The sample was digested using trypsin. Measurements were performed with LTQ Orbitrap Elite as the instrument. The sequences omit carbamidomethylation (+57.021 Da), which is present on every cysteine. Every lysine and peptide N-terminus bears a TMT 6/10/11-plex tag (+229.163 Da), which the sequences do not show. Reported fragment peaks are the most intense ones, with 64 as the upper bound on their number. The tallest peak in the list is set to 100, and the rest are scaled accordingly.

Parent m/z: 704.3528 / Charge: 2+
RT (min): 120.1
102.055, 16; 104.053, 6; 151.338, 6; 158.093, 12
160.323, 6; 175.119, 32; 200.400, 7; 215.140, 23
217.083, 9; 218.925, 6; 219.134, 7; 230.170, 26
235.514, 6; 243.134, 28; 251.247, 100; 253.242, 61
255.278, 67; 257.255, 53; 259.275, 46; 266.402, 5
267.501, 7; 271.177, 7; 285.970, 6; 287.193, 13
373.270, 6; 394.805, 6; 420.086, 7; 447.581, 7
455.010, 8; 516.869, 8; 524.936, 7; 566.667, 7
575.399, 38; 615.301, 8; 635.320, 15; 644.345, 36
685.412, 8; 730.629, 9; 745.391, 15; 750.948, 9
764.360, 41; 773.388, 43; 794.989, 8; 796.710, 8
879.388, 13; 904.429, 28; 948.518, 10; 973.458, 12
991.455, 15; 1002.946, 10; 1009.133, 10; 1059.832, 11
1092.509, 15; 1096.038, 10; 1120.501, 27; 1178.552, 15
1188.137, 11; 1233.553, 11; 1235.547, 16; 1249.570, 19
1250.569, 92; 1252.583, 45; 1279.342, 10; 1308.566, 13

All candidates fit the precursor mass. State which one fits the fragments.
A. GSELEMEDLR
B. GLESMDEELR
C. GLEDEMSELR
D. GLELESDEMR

C, which is GLEDEMSELR.

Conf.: 0.99
Annotated peaks:
mz,ion
102.055,E immonium
104.053,M immonium
158.093,y1-NH3
175.119,y1
230.170,tag ion
271.177,y2-NH3
287.193,b1
635.320,y5
644.345,b4
745.391,a5
764.360,y6
773.388,b5
879.388,y7
904.429,b6
973.458,b7-H2O
991.455,b7
1092.509,a8
1120.501,b8